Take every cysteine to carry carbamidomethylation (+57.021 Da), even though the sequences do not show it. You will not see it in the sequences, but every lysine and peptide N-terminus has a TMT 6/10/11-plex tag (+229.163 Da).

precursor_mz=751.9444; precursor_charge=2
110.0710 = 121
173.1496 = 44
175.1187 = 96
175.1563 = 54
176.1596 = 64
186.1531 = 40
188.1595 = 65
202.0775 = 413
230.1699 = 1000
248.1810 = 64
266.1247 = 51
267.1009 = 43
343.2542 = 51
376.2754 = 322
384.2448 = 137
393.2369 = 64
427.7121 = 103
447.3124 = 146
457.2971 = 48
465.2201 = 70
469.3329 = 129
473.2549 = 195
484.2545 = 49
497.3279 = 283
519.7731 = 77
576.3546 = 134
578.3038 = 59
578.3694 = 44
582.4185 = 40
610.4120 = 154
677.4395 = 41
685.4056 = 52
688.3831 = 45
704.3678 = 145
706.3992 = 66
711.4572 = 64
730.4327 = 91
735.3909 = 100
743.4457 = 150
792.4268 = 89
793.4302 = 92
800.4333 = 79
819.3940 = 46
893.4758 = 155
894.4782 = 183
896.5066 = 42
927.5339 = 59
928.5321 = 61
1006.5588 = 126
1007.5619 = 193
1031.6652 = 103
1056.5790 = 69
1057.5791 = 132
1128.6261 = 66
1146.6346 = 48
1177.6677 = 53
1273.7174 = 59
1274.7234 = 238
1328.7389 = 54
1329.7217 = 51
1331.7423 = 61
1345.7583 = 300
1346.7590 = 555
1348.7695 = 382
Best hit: PGIITSEEAK
Probability: 99%
Alternatives: none close
Formula: C61[13C]8H117N13[15N]2O21
Calculated monoisotopic mass: 1501.8758 Da
Error: -1.0 ppm
Matched intensity: 37%
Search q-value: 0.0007
Neutral mass: 1501.874 Da
Termini: one end was not made by the enzyme
Peak assignments: 230.1699 [intact tag]; 376.2754 [y1]; 384.2448 [b2]; 447.3124 [y2]; 469.3329 [a3]; 497.3279 [b3]; 576.3546 [y3]; 582.4185 [a4]; 610.4120 [b4]; 711.4572 [b5]; 792.4268 [y5]; 793.4302 [y5 iso1]; 893.4758 [y6]; 927.5339 [b7]; 928.5321 [b7 iso1]; 1006.5588 [y7]; 1056.5790 [b8]

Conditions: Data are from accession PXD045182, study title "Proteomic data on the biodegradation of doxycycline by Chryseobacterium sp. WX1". The sample comes from Chryseobacterium sp. P567. Recorded for this sample: strain: WX1; material: cells; time: 24 h; medium: doxycycline degradation medium. Protein cleavage by trypsin. These are HCD spectra acquired on Orbitrap Exploris 480.